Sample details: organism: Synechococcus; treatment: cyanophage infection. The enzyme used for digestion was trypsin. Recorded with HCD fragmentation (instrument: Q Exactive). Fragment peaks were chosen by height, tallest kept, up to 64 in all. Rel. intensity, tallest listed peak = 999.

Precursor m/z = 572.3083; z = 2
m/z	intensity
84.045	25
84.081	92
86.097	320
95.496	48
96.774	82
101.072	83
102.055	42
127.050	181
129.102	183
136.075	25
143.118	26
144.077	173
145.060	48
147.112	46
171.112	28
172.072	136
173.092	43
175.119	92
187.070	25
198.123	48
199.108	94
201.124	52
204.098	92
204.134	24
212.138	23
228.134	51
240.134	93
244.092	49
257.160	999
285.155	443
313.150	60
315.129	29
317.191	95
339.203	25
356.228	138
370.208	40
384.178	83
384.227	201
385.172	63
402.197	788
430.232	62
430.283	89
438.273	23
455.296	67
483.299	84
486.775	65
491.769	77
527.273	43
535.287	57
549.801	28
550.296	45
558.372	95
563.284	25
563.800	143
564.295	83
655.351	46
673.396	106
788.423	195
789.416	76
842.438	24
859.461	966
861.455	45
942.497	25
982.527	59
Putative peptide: [+57.0215]-NIADDKIAAR [likely, 80%]; else other [unlikely, 20%]
Observed mass: 1142.602 Da
Explained peaks:
a2+: 257.160
y8+: 859.461
b2+: 285.155
L/I immonium: 86.097
y7+: 788.423
a1+: 144.077
precursor-NH3++: 563.800
b1+: 172.072
y6+: 673.396
y3+: 317.191
y5+: 558.372
K-NH3 immonium: 84.081
y1+: 175.119
y4+: 430.283
y9++: 486.775
y8++: 430.232
int AD: 187.070
y8-NH3+: 842.438